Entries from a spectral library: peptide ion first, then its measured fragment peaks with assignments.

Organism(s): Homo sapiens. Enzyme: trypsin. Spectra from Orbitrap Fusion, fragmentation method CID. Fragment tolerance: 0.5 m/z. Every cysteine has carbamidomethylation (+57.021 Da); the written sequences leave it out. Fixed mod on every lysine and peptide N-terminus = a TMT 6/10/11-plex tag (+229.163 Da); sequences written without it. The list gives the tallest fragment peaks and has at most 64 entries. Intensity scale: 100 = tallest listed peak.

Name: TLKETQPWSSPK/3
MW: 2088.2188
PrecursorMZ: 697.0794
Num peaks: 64
376.3 10 y1
401.4 7 b3++
466.0 25 y6++ or b4++
473.4 48 y2
474.3 12 y2 13C
494.4 8
516.5 27 b5++
558.6 13
559.4 8
560.4 20 y3
561.4 8 y3 13C
566.3 19
567.0 15
571.6 22
580.3 100 y8++ or b6++
581.0 66
628.9 10 b7++
647.4 51 y4
648.5 18 y4 13C
649.3 7
653.1 16
662.1 12
665.0 20
670.5 7
671.3 10
676.3 8
677.5 9
679.6 10
681.1 9
682.5 12
684.5 7
685.4 13
686.5 7
687.7 9
691.4 16 precursor-H2O+++
708.2 20
722.0 28 b8++
722.9 8
747.3 12
748.0 11
756.6 12 b9-H2O++
765.7 24 b9++
770.0 7
775.7 19
776.7 10
785.0 15
785.6 32
791.1 8
800.1 15 b10-H2O++
809.1 20 b10++
823.7 7 y10++
833.5 13 y5
870.4 9
880.3 8 y11++
930.6 81 y6 or b4
931.6 43
932.6 9
957.7 15
966.4 60
967.3 41
968.3 29
1015.2 8
1159.8 26 b6 or y8
1160.8 18
Confidence: high, 99%

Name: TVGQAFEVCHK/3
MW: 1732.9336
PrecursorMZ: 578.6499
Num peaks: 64
230.2 11
257.3 9 y2++
343.3 8
376.3 34 y1
386.7 8
470.2 8
472.9 11 b7-H2O++
495.6 10
504.3 9
512.1 8
513.3 30 y2
520.8 11
527.1 9
543.7 10
546.9 100
548.2 11
548.9 9
549.8 10
551.8 14
552.8 14
554.8 13
556.4 15
557.0 22
557.6 12
558.2 22
559.2 9
560.5 27 y7++
561.5 10
562.5 21
563.7 25
564.6 15
565.5 11
566.6 51
567.5 18
568.5 11
569.6 17
570.4 14
573.0 22
585.2 8
615.4 11 b4
617.5 8
628.6 11
666.4 8
670.4 18
671.5 8
673.4 22 y3
674.4 10 y3 13C
679.8 14 b10++
686.4 22 b5
688.5 8
703.0 12
713.0 11
729.9 8
772.5 12 y4
780.3 8
781.2 10
788.2 12
789.3 44
790.2 19
791.1 8
833.5 8 b6
962.5 16 b7
963.6 8 b7 13C
1061.7 8
Confidence: high, 98%

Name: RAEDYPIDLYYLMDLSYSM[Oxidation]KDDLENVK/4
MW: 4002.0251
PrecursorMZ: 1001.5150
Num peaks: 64
376.3 29 y1
589.5 21 y3
595.2 37 b8++
596.1 37
652.0 16 b9++
701.4 37 b4
702.5 16 b4 13C
710.0 27 y8++
718.4 25 y4
733.6 54 b10++
783.8 42
795.2 12
815.1 75 b11++
815.9 19
818.5 20
827.3 73
827.9 20
871.7 100 b12++
872.4 20
873.2 15
877.2 17
908.8 54
909.9 14
920.3 27
921.0 22
936.8 15 b13++
937.4 12
943.6 13 b6-H2O
946.8 19 y6
952.2 68 y12++
953.2 42
966.2 13
976.9 44
980.6 21
981.8 75 b20+++
986.0 72
1020.5 25
1037.4 12
1047.7 15
1051.3 86 b15++
1052.2 27
1058.6 30
1061.6 13 y7
1066.4 54 y14++
1067.2 18
1086.1 14
1087.1 12
1095.2 86
1096.3 38
1097.0 19
1123.4 21
1131.9 50 y15++
1139.2 71 b24+++
1167.5 42
1176.5 40 b17++
1177.6 32
1188.5 54 y16++
1189.8 27 b8
1210.4 82
1211.1 40
1220.1 32 b18++
1270.2 35
1408.6 31
1652.1 18 y23++
Confidence: high, 98%

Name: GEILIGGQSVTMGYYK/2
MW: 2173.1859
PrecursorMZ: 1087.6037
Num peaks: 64
376.3 17 y1
388.3 13 a2
416.2 45 b2
501.3 13 a3
529.3 60 b3
530.4 11 b3 13C
539.4 21 y2
540.4 12
642.4 100 b4
643.4 31 b4 13C
702.6 12 y3
727.5 9 a5
755.5 67 b5
756.5 41 b5 13C
759.4 46 y4
760.4 29 y4 13C
812.6 27 b6
813.7 25
870.5 14
890.5 24 y5
891.5 12 y5 13C
988.7 8
991.5 58 y6
992.6 50
997.6 24 b8
998.7 21
1032.4 10
1047.9 10
1054.9 9
1058.2 15
1065.3 12
1066.4 20
1079.3 10
1164.8 9
1165.8 18
1166.9 18
1177.6 25 y8
1178.6 33
1183.7 16 b10
1184.7 25
1284.8 28 b11
1285.9 19 b11 13C
1288.8 16
1305.7 11 y9
1322.3 9
1362.7 27 y10
1363.8 28 y10 13C
1364.8 9
1398.7 14 b12-NH3
1416.8 13
1419.7 83 y11
1420.7 100
1421.7 29
1473.9 13
1532.8 22 y12
1533.9 52
1637.0 26
1638.1 8
1645.9 14 y13
1646.9 33
1647.9 10
1760.0 12
1800.0 12
1946.1 11
Confidence: high, 99%

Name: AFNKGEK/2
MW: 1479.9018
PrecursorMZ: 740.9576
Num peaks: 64
230.2 12
281.0 11
301.3 10 b1
376.3 22 y1
448.2 9
460.5 11 y4++ or b4++
503.2 10
505.4 5 y2
508.8 4
517.6 10 y5++
539.6 7
553.3 4
560.2 9
562.4 35 y3 or b3
563.3 6
590.9 36 y6++
626.2 4
654.0 12
659.3 4
662.6 81
663.4 23
665.3 4
676.0 5
692.4 9
700.6 6
708.6 5
709.7 4
716.8 5
718.2 5
723.6 8
724.7 9
727.2 6
729.6 10
731.8 6
732.6 24
822.4 7
831.7 5
839.6 5
853.5 5
891.7 5 a4
919.6 20 y4 or b4
920.6 7
976.7 6 b5
1033.7 18 y5
1034.7 8 y5 13C
1094.6 9
1105.7 24 b6
1106.7 20 b6 13C
1123.7 13
1124.7 6
1180.8 17 y6
1181.7 12 y6 13C
1251.8 24
1252.8 13
1305.8 7
1306.8 18
1307.9 10
1308.9 5
1322.9 28
1323.9 89
1324.8 100
1325.8 69
1326.9 16
1327.9 10
Confidence: high, 98%